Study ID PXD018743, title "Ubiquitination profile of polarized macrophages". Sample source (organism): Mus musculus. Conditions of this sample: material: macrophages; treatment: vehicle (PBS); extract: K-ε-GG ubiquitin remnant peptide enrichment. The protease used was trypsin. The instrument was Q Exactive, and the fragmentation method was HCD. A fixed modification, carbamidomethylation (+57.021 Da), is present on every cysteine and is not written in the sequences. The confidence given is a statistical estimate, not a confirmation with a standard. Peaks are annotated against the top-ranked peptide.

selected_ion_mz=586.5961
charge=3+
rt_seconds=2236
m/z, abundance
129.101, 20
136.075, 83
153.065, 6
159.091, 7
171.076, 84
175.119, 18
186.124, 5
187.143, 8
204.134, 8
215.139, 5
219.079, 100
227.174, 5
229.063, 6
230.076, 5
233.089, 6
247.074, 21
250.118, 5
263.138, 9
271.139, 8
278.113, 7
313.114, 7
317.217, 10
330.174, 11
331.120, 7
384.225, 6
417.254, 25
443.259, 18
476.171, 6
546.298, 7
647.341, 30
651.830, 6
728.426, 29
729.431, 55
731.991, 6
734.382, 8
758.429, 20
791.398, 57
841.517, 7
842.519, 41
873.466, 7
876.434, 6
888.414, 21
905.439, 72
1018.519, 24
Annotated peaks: y(1) = 175.119 | y(2) = 417.254 | y(3) = 546.298 | y(4) = 647.341 | y(5) = 734.382 | y(6) = 791.398 | y(7) = 905.439 | y(8) = 1018.519 | b(2) = 247.074 | y(7)-NH3 = 888.414 | b(2)-H2O = 229.063 | a(2) = 219.079 | int TL-CO = 187.143 | int TL = 215.139 | int ND = 230.076 | int YN-CO = 250.118 | int YN = 278.113 | imm. Y = 136.075
Proposed sequence: DMYNDTLNGSTEK[GG]R (0.99)
Modifications: a diglycine remnant of ubiquitin on K13; Chemical formula: C70H112N22O29S; Error: -1.2 ppm; Intensity explained: 56%; Backbone bonds with an ion: 9 of 13; Species: Mus musculus